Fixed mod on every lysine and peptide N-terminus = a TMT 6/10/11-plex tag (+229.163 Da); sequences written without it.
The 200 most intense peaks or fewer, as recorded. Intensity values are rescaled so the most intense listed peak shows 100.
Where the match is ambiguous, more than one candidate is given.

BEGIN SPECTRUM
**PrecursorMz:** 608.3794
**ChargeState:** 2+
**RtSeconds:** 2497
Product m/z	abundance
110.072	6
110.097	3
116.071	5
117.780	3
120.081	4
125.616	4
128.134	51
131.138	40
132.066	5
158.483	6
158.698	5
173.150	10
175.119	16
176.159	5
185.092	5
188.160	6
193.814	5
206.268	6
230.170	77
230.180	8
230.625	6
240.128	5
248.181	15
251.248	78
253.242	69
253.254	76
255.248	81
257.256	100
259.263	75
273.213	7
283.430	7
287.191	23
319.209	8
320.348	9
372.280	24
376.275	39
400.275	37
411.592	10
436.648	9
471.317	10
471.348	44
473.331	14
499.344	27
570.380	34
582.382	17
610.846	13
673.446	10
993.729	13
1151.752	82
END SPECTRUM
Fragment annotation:
m/z 128.134: tag reporter
m/z 131.138: tag reporter
m/z 230.170: tag ion
m/z 287.191: b1
m/z 372.280: a2
m/z 376.275: y1
m/z 400.275: b2
m/z 471.348: a3
m/z 473.331: y2
m/z 499.344: b3
m/z 570.380: y3
m/z 582.382: b4-CH4SO
Best candidate: GLVM(+15.99)PPK (99%)
Calculated monoisotopic mass: 1214.7463 Da; Explained intensity: 35%; Cleavages seen: 6 of 6; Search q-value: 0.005; Protein match: proline--tRNA ligase (KIW84_030807, A0A9D4XU55); Location: 326-332; Stretches of unproven order: none

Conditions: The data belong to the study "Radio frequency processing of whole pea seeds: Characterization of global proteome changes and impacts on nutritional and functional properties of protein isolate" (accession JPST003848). The origin of the sample is Lathyrus oleraceus subsp. oleraceus. Conditions of this sample: material: seed protein isolate. The enzyme used for digestion was trypsin. Recorded on Q Exactive.